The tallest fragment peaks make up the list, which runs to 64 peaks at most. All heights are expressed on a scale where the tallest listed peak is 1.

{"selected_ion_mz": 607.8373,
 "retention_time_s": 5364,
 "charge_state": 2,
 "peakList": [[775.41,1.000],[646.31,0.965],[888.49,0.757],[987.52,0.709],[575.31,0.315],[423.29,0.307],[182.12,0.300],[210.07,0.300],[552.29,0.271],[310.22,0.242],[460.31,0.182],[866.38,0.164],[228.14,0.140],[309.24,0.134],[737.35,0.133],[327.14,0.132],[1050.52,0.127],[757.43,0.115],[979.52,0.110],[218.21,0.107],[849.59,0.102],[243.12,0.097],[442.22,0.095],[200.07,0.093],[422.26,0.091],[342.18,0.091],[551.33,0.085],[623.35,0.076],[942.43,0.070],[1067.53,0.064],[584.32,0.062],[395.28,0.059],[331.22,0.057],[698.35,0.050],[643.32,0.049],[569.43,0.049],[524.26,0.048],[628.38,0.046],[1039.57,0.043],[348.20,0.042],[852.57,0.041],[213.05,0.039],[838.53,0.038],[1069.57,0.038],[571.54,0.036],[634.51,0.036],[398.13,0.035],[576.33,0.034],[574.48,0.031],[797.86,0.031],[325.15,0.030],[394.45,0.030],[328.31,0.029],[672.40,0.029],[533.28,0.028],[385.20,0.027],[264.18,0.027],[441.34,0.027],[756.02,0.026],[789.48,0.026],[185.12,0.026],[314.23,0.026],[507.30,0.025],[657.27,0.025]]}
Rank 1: QVVLEADEIAK
How sure: 0.99
Could also be: -
Modified residues: none | Theoretical neutral mass: 1213.6554 Da | Error: +3.8 ppm | Share of listed intensity explained: 80% | Observed mass: 1213.660 Da | Order not shown by the fragments: Q1-V2, A10-K11
Fragment ions: y7 (775.41), y6 (646.31), y8 (888.49), y9 (987.52), y5 (575.31), b4-NH3 (423.29), b2-H2O (210.07), b5-NH3 (552.29), b3-NH3 (310.22), y4 (460.31), b8-H2O (866.38), b2 (228.14), b3-H2O (309.24), b7-H2O (737.35), b3 (327.14), b10-H2O (1050.52), y7-H2O (757.43), b9-H2O (979.52), y2 (218.21), y4-H2O (442.22), a2 or y2-H2O (200.07), b4-H2O (422.26), b5-H2O (551.33), b6-NH3 (623.35), y3 (331.22), b5 (569.43), y6-H2O (628.38), y10-NH3 (1069.57), y5 13C (576.33), y3-NH3 (314.23)

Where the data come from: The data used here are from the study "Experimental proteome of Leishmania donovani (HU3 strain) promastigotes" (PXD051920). Sample species: Leishmania donovani. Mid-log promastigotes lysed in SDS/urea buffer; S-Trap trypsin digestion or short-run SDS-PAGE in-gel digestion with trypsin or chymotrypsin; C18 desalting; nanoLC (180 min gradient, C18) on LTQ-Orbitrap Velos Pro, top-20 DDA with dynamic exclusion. The sample: strain: HU3; material: promastigote cells; time: mid-logarithmic growth phase; medium: RPMI with 10% fetal bovine serum and hemin. The protein sample was treated with trypsin for digestion. These spectra were measured on LTQ Orbitrap Velos. Fragment m/z values are accurate only to about 0.5.